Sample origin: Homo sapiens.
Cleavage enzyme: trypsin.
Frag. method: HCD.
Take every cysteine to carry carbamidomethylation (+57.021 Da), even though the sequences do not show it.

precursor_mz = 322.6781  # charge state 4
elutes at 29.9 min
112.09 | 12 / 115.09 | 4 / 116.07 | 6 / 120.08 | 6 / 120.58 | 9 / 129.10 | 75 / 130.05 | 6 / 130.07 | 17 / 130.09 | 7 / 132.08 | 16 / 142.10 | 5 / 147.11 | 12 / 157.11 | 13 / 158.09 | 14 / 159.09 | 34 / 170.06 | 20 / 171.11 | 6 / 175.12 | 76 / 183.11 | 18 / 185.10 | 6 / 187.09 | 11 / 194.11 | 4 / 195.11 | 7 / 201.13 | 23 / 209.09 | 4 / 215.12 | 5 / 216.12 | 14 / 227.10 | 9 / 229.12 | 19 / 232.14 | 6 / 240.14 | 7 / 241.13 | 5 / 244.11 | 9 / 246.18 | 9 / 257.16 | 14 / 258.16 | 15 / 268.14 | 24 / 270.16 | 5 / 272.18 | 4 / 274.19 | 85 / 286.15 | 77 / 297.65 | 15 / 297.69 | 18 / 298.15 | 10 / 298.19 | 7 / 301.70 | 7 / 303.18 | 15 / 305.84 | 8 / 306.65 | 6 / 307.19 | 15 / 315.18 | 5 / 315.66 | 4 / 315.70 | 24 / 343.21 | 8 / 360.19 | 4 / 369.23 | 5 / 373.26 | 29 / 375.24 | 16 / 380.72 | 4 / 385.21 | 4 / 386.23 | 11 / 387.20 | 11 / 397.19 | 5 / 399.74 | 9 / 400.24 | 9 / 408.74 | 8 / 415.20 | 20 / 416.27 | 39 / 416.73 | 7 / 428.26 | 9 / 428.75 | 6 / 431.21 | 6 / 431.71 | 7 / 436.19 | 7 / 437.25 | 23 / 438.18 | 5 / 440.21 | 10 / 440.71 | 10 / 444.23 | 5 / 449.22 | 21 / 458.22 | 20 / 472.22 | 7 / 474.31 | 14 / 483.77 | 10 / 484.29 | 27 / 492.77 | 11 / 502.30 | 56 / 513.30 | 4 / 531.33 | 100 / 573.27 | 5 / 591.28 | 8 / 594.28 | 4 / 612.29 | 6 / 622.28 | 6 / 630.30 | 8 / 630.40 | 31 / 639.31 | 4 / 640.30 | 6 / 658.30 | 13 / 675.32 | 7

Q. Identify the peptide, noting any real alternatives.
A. REEGWKEVVR
Match probability: 0.99
Alternative assignments: n/a

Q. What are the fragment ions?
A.
112.09,imm(R-NH3)
157.11,y1-H2O
158.09,y1-NH3
159.09,imm(W)
175.12,y1
201.13,internal EV-CO
216.12,internal GW-CO
229.12,internal EV
244.11,internal GW
257.16,y2-NH3
258.16,a2
268.14,b2-H2O
274.19,y2
286.15,b2
307.19,y5-NH3^2
315.18,internal WK
315.70,y5^2
373.26,y3
387.20,a3
397.19,b3-H2O
399.74,y6-H2O^2
400.24,y6-H2O^2 isotope
408.74,y6^2
415.20,b3
437.25,y7^2
444.23,internal WKE
449.22,b7-H2O^2
458.22,b7^2
472.22,b4
484.29,y4-H2O
492.77,y8-H2O^2
502.30,y4
630.30,a5
630.40,y5
658.30,b5

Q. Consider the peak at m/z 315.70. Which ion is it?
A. At m/z 315.70: y5^2, corresponding to the last 5 residues (KEVVR), charge 2+.